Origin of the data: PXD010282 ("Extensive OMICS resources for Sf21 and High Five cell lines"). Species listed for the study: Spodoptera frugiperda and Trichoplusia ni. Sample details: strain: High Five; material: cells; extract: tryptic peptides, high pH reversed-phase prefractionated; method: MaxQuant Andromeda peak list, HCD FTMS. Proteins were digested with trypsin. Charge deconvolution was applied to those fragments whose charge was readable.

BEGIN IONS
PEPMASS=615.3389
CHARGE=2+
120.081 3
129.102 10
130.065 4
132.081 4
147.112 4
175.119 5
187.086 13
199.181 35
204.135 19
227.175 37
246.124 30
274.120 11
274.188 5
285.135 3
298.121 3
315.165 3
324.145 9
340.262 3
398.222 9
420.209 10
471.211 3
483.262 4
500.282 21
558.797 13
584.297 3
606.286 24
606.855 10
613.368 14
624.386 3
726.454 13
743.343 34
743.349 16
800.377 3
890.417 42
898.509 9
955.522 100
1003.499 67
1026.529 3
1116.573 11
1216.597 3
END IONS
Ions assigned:
y1 147.112
y2 204.135
y4 420.209
y5 606.286
y6 743.349
y7 890.417
y8 1003.499
y9 1116.573
y9²⁺ 558.797
b2 227.175
b3 340.262
b5 624.386
b8 1026.529
y1-H2O 129.102
y3-H2O 315.165
a2 199.181
int WS-CO 246.124
int WS 274.120
int FH 285.135
int HW 324.145
int LFH 398.222
int FHW 471.211
int LFHW 584.297
F immonium 120.081
Best hit: ILLFHWSEGK
How sure: near certain
Mods: none; Molecular formula: C60H88N14O14; Explained intensity: 60%; Order not shown by the fragments: S7-E8